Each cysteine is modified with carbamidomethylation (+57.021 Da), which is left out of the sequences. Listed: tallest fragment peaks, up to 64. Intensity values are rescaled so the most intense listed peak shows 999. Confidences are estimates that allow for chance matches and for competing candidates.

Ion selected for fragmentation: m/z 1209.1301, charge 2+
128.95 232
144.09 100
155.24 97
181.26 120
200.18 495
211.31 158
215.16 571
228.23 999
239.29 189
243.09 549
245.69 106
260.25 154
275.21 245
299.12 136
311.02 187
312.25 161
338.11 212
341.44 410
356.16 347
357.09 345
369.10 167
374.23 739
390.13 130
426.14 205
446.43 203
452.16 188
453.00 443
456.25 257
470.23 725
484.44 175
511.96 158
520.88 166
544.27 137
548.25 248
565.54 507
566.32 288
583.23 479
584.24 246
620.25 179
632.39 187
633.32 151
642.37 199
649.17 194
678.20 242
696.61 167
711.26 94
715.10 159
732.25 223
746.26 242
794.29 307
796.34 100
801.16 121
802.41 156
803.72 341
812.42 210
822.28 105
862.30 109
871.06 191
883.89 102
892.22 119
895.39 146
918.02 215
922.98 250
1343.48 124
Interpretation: ELINIIDQKEDTINEFQNLK
Confidence: confident, 99%
Next best: nothing close
Chemical formula: C106H173N27O37; Matched intensity: 31%; Bond coverage: 7 of 19; Precursor neutral mass: 2416.246 Da
Marked peaks:
128.95 232 ?
144.09 100 ?
155.24 97 ?
181.26 120 ?
200.18 495 ?
211.31 158 ?
215.16 571 a2
228.23 999 ?
239.29 189 ?
243.09 549 b2
245.69 106 ?
260.25 154 y2
275.21 245 ?
299.12 136 ?
311.02 187 ?
312.25 161 ?
338.11 212 b3-H2O
341.44 410 ?
356.16 347 b3
357.09 345 ?
369.10 167 ?
374.23 739 y3
390.13 130 ?
426.14 205 ?
446.43 203 ?
452.16 188 b4-H2O
453.00 443 ?
456.25 257 ?
470.23 725 b4
484.44 175 ?
511.96 158 ?
520.88 166 ?
544.27 137 ?
548.25 248 ?
565.54 507 ?
566.32 288 ?
583.23 479 b5
584.24 246 b5 isotope
620.25 179 ?
632.39 187 y5-NH3
633.32 151 ?
642.37 199 ?
649.17 194 ?
678.20 242 ?
696.61 167 ?
711.26 94 ?
715.10 159 ?
732.25 223 ?
746.26 242 ?
794.29 307 ?
796.34 100 ?
801.16 121 ?
802.41 156 ?
803.72 341 y13++
812.42 210 ?
822.28 105 ?
862.30 109 ?
871.06 191 ?
883.89 102 ?
892.22 119 ?
895.39 146 ?
918.02 215 y15++
922.98 250 ?
1343.48 124 ?

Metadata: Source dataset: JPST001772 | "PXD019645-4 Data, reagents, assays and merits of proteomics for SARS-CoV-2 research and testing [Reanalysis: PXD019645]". The proteins were cleaved with trypsin. Note that the instrument was Orbitrap Fusion Lumos. Fragment masses are of low resolution, good to about 0.5 m/z.